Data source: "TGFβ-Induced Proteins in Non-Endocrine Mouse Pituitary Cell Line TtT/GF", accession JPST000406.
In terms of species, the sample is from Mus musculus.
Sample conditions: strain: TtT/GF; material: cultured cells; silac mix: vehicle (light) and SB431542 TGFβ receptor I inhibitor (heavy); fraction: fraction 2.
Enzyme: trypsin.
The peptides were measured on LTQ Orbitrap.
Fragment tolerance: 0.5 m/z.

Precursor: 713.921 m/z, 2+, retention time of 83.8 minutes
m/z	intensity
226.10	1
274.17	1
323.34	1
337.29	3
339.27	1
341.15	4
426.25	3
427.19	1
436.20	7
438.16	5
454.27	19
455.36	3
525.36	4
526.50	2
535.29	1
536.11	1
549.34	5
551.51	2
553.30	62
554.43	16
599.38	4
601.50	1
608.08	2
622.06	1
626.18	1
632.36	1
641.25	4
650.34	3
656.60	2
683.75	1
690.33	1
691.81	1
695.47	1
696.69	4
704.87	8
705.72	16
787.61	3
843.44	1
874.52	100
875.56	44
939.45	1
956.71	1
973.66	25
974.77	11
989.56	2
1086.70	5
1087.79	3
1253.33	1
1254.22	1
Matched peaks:
m/z 438.16: y4
m/z 551.51: y5 +I
m/z 874.52: y8 +PIL
m/z 973.66: y9 +V
m/z 656.60: y12^2 +PQL
m/z 341.15: b3 +DPQ
m/z 454.27: b4 +L
m/z 553.30: b5 +V
m/z 650.34: b6 +P
m/z 989.56: b9 +ILI
m/z 436.20: b4-H2O
m/z 632.36: b6-H2O
m/z 426.25: a4
m/z 525.36: a5
m/z 704.87: prec-H2O^2
m/z 705.72: prec-NH3^2
m/z 455.36: b4 13C
m/z 554.43: b5 13C
m/z 875.56: y8 13C
m/z 974.77: y9 13C
Proposed sequence: DPQLVPILIDAAR(+6)
Probability correct: 99%
PTMs: a heavy SILAC label on R13 | Chemical formula: C58[13C]6H109N17O19 | Matched intensity: 86% | Bonds covered: 7 of 12 | Protein match: Sterol-4-alpha-carboxylate 3-dehydrogenase, decarboxylating (Nsdhl, Q9R1J0) | Location: 197-209 | Neutral mass: 1425.827 Da | Residues the ladder does not order: P2-Q3, D10-R13